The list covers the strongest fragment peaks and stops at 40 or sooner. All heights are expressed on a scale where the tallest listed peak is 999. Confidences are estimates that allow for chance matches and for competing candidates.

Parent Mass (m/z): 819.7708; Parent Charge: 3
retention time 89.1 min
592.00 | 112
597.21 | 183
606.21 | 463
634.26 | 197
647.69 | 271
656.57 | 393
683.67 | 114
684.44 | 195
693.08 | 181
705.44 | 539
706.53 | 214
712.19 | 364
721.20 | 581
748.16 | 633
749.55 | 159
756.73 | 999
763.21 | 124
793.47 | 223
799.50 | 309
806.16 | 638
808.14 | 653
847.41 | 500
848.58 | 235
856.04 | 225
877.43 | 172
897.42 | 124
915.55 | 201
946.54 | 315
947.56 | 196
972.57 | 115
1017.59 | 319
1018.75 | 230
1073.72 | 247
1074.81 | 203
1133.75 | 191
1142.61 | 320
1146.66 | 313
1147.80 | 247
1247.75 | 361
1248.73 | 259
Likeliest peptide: (+229.16)-YVNVPIGTHTEAVVTQQTDR - very strong, 99%
Modifications: a TMT 6/10/11-plex tag on the N-terminus
Error: +1.8 ppm
Share of listed intensity explained: 64%
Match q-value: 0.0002
Neutral mass: 2456.291 Da
Order not shown by the fragments: Y1-V4, P5-I6, V14-R20
Assignments: 606.21: b3+ or b9++, 656.57: b10++, 693.08: y12++, 705.44: b4+, 706.53: b4+ M+1, 721.20: b11++, 756.73: b12++, 806.16: b13++, 847.41: y7+, 848.58: y7+ M+1, 877.43: y16++, 915.55: b6+, 946.54: y8+, 947.56: y8+ M+1, 972.57: b7+, 1017.59: y9+, 1018.75: y9+ M+1, 1073.72: b8+, 1074.81: b8+ M+1, 1146.66: y10+, 1147.80: y10+ M+1, 1247.75: y11+, 1248.73: y11+ M+1

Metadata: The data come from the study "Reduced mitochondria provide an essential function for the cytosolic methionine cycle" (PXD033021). Sampled organism(s): Paratrimastix pyriformis. Sample details: material: cells; tmt channels: differential centrifugation subcellular fractions (LOPIT). Digest: trypsin. Run on Orbitrap Fusion, fragmented with CID. MS2 resolution: low (0.5 m/z tolerance).